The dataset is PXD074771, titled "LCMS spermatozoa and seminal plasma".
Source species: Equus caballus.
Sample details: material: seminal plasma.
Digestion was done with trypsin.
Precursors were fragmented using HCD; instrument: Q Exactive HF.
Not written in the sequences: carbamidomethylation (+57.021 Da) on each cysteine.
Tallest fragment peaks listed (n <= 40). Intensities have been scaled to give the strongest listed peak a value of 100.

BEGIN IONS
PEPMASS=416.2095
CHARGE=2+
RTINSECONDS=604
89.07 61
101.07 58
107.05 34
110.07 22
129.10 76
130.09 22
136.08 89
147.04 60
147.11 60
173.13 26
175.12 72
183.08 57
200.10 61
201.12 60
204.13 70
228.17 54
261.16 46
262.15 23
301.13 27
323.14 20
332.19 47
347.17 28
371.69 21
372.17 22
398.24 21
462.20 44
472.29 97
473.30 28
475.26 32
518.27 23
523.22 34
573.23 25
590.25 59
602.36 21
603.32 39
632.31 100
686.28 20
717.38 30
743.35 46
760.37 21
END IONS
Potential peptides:
* AQNWANK 99%
PTMs: none | Calculated monoisotopic mass: 830.4035 Da | Error: +1.1 ppm | Intensity explained: 36% | Cleavages seen: 6 of 6 | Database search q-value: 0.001 | Termini: one end was not made by the enzyme | Residues whose order the peaks leave open: none
Ion assignments: imm(Q) at 101.07 | y1-H2O at 129.10 | y1-NH3 at 130.09 | y1 at 147.11 | b2-NH3 at 183.08 | b2 at 200.10 | y2 at 261.16 | y3 at 332.19 | y6-NH3^2+ at 372.17 | y4 at 518.27 | y5 at 632.31 | y6-NH3 at 743.35 | y6 at 760.37